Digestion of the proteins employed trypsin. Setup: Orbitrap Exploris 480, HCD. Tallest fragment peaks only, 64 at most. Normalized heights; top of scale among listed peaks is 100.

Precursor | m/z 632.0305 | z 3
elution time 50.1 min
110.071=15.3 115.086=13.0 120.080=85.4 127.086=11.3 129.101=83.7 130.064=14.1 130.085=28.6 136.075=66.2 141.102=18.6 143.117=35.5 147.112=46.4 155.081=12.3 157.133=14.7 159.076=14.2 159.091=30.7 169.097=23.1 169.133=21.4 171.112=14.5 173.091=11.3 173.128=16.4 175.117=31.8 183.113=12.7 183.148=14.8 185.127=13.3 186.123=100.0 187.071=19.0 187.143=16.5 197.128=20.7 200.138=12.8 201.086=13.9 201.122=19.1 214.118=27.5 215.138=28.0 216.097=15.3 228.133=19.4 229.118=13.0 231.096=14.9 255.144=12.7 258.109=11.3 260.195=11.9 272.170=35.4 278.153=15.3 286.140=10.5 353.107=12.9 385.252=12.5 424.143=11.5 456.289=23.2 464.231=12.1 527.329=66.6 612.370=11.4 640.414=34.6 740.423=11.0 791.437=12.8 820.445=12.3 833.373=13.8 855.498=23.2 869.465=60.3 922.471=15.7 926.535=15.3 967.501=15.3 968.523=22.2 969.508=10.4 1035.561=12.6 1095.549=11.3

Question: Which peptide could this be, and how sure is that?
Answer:
#1 KLAEAVAGEVASQLAALPR (99%)

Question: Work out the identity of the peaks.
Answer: y1 at 175.117, int. VAG at 228.133, y2-NH3 at 255.144, int. AGE at 258.109, y2 at 272.170, y3 at 385.252, y4 at 456.289, y5 at 527.329, b6 at 612.370, y6 at 640.414, b8 at 740.423, y8 at 855.498, b9 at 869.465, y9 at 926.535

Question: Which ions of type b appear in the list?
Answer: b6, b8 and b9.

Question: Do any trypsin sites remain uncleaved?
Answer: Count: 1. Location: after K1.

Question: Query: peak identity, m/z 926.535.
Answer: m/z 926.535 is labelled y9, which refers to the last 9 residues (ASQLAALPR), charge 1+.